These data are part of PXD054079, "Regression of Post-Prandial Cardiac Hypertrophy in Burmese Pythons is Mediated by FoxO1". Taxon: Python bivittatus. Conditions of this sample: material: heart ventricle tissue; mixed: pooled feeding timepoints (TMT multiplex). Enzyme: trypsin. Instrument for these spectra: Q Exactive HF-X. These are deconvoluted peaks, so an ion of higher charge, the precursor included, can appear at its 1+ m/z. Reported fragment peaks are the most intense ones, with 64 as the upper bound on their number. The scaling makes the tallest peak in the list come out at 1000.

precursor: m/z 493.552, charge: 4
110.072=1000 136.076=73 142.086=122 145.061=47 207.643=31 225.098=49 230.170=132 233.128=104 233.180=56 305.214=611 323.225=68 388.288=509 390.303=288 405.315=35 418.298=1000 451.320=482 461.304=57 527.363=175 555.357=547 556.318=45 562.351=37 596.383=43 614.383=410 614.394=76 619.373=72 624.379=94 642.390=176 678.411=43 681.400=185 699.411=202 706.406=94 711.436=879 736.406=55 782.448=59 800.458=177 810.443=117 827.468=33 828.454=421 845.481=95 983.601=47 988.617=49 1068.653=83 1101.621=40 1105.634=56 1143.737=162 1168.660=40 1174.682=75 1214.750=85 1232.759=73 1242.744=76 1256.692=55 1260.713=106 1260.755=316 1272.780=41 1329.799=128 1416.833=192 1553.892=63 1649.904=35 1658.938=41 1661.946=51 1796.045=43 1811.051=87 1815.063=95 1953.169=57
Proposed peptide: (tmtpro)-IHSGEK(tmtpro)PYK(tmtpro)
Conf.: favoured, 80%
Could also be: (tmtpro)-LHSGEK(tmtpro)PYK(tmtpro) (outside chance, 15%)
The I/L forms fit the peaks equally well.
Marked peaks, assuming the first: 110.072 immonium H | 136.076 immonium Y | 145.061 internal-SG | 225.098 internal-HS | 305.214 cleaved tag | 390.303 a1 | 418.298 b1 | 451.320 y1 | 527.363 a2 | 555.357 b2 | 562.351 internal-EK(tmtpro) | 614.383 y2 | 614.394 a3 | 619.373 internal-GEK(tmtpro) | 624.379 b3-H2O | 642.390 b3 | 681.400 b4-H2O | 699.411 b4 | 706.406 internal-SGEK(tmtpro) | 711.436 y3 | 800.458 a5 | 810.443 b5-H2O | 828.454 b5 | 1143.737 y4 | 1232.759 a6 | 1242.744 b6-H2O | 1260.755 b6 | 1272.780 y5 | 1329.799 y6 | 1416.833 y7 | 1553.892 y8